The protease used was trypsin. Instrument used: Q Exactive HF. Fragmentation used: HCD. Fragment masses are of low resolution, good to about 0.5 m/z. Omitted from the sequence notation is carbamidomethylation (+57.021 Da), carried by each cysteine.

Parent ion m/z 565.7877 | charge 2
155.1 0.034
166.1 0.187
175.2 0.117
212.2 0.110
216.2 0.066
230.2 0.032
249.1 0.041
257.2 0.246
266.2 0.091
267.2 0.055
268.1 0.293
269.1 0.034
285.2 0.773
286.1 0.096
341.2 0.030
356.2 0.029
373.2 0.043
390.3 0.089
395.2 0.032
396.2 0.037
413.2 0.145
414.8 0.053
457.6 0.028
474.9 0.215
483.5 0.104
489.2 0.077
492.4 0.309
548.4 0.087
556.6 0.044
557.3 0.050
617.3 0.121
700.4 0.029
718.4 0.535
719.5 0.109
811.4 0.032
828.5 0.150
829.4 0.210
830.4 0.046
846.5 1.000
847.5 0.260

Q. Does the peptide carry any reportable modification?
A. None.

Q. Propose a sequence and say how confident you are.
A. FHQTQVSQR, near certain

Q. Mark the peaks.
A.
175.2	y1 +R
390.3	y3 +SQ
489.2	y4 +V
617.3	y5 +Q
718.4	y6 +T
846.5	y7 +Q
492.4	y8 2+ +H
285.2	b2 +FH
413.2	b3 +Q
828.5	b7
373.2	y3-NH3
700.4	y6-H2O
829.4	y7-NH3
483.5	y8-H2O 2+
268.1	b2-NH3
395.2	b3-H2O
396.2	b3-NH3
811.4	b7-NH3
257.2	a2
719.5	y6 iso1
830.4	y7-NH3 iso1
847.5	y7 iso1

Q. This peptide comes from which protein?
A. FAST kinase domain-containing protein 4 (TBRG4, Q969Z0), residues 307 to 315.

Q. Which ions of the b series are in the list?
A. b2, b3 and b7.

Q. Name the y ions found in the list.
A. y1, y3, y4, y5, y6, y7 and y8.

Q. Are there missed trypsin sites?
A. There are none.